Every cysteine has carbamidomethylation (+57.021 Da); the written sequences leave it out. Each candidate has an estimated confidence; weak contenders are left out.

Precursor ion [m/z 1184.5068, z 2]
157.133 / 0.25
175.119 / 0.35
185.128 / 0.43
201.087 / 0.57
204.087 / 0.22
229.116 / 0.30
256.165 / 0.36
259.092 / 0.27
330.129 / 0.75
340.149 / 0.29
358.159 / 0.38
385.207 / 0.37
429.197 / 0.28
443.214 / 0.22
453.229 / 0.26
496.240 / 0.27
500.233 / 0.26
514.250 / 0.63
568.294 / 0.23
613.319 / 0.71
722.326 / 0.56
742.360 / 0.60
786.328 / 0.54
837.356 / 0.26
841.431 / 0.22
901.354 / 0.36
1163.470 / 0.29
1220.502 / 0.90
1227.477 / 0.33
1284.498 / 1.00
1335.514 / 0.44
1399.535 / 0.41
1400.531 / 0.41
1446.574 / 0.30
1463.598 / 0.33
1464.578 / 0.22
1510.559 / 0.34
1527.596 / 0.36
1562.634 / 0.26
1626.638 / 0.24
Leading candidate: ALAEEVEVQDGPNDDGEM[Oxidation]FMR
Certainty: 95%
Modifications: oxidation on M18
Elemental formula: C97H150N26O39S2
Monoisotopic mass: 2366.9995 Da
Error: -0.2 ppm
Backbone bonds with an ion: 14 of 20
Species: Mus musculus
Annotated peaks:
mz,ion
157.133,a2
175.119,y1
185.128,b2
201.087,AE internal
229.116,EV internal
256.165,b3
259.092,EE internal
330.129,AEE internal
340.149,EEV-H2O internal
358.159,EEV internal
385.207,b4
429.197,AEEV internal
443.214,LAEE internal
453.229,y3
496.240,b5-H2O
514.250,b5
613.319,b6
722.326,y6-CH4SO
742.360,b7
786.328,y6
837.356,y7-CH4SO
841.431,b8
901.354,y7
1163.470,y10-CH4SO
1220.502,y11-CH4SO
1227.477,y10
1284.498,y11
1399.535,y12
1400.531,y12 13C
1510.559,y13-NH3
1527.596,y13
1626.638,y14

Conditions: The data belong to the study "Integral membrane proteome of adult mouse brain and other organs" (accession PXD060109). Sample from Mus musculus. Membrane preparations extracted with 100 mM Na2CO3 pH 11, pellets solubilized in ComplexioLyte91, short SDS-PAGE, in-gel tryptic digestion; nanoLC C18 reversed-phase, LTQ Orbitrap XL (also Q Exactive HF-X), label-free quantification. Sample details: genotype: wild type; material: heart; extract: integral membrane fraction (carbonate-extracted); time: adult. The digestion used trypsin.